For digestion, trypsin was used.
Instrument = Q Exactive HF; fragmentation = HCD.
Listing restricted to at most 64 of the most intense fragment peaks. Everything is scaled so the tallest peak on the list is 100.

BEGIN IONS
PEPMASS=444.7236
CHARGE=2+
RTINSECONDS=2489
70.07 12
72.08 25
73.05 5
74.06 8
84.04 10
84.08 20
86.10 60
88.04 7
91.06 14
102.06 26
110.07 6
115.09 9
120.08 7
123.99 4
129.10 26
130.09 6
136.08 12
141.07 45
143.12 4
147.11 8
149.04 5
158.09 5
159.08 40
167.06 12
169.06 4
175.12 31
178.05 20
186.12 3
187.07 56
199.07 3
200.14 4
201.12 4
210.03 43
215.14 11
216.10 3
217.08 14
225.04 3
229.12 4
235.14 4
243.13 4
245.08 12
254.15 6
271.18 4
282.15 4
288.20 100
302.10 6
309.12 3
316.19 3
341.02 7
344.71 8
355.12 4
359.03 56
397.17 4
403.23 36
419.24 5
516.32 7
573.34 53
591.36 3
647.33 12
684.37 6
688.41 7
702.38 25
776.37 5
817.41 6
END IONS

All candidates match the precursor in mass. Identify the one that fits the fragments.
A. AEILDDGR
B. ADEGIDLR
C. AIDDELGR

B, that is, ADEGIDLR.

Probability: 0.99
Interpreted peaks: 84.04 = Imm-E-18 | 86.10 = Imm-L/I | 88.04 = Imm-D | 102.06 = Imm-E | 158.09 = y1-17 | 159.08 = a2 | 169.06 = b2-18 | 175.12 = y1 | 187.07 = b2 | 201.12 = int(ID-28) | 217.08 = int(DE-28) | 229.12 = int(ID) | 245.08 = int(DE) | 271.18 = y2-17 | 288.20 = y2 | 302.10 = int(DEG) | 355.12 = b4-18 | 403.23 = y3 | 516.32 = y4 | 573.34 = y5 | 684.37 = y6-18 | 702.38 = y6 | 817.41 = y7